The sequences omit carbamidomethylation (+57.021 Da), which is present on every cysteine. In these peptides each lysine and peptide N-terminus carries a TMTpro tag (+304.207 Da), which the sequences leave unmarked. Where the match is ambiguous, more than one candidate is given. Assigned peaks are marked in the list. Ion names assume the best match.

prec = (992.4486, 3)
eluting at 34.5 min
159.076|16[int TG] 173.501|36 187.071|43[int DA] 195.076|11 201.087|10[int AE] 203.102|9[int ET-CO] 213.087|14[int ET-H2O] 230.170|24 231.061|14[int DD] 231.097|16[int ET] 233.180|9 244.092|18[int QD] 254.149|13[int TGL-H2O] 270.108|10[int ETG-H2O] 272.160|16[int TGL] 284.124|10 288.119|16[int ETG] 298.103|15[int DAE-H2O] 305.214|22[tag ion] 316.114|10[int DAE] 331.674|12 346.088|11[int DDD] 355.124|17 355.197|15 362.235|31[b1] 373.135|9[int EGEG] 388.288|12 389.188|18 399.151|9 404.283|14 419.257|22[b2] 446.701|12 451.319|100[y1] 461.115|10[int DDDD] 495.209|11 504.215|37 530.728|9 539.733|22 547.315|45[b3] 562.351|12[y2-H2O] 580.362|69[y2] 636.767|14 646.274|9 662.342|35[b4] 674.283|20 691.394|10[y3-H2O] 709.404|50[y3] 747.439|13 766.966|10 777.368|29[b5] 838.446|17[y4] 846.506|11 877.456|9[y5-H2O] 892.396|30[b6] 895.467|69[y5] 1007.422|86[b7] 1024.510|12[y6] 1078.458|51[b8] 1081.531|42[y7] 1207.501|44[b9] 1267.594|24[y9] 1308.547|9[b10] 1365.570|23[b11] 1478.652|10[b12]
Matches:
- GGQDDDDAETGLTEGEGEGEEEK [almost certain]
Calculated mass: 2974.3296 Da; Bond coverage: 20 of 22; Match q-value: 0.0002; From protein: Synaptotagmin-2 (Syt2, P29101); Protein positions: 116-138; Organism: Rattus norvegicus; Observed mass: 2974.324 Da

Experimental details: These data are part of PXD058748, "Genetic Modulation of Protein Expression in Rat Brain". Sampled organism(s): Rattus norvegicus. Sample details: material: whole brain. enzyme=trypsin. Data were collected with HCD fragmentation on Orbitrap Fusion.